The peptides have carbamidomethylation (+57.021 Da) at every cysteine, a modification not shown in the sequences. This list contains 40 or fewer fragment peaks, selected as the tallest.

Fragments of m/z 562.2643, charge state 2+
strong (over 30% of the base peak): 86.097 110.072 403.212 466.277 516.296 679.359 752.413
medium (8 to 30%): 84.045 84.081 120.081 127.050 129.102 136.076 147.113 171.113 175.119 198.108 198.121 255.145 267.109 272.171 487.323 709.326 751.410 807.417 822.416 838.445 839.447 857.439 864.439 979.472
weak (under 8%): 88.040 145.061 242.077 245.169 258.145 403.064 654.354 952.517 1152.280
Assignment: GSDGQYIMPR, 99%
Modified residues: none | Theoretical neutral mass: 1122.5128 Da | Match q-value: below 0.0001 | Protein match: PH domain-containing protein (A0A3Q0KJQ1) | Location: 165-174 | Protein's organism: Schistosoma mansoni | Observed mass: 1122.514 Da | Order taken from the database: G1-S2
Annotated peaks: 175.119: y1 +R, 272.171: y2 +P, 403.212: y3 +M, 516.296: y4 +I, 679.359: y5 +Y, 807.417: y6 +Q, 864.439: y7 +G, 979.472: y8 +D, 145.061: b2 +GS, 255.145: y2-17, 127.050: b2-18, 242.077: b3-18, 84.045: imm Q-17, 86.097: imm L/I, 88.040: imm D, 136.076: imm Y
Another precursor seems to contribute: LGLSPSTPPPR, 2+, precursor 561.32. Ions: 171.113: b2, 466.277: y4, 654.354: y6, 751.410: y7, 838.445: y8

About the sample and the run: The analysed material came from Schistosoma mansoni. Recorded for this sample: material: esophageal fragment; time: adult, 45 days after mouse infection. Peptides were generated by digestion with trypsin.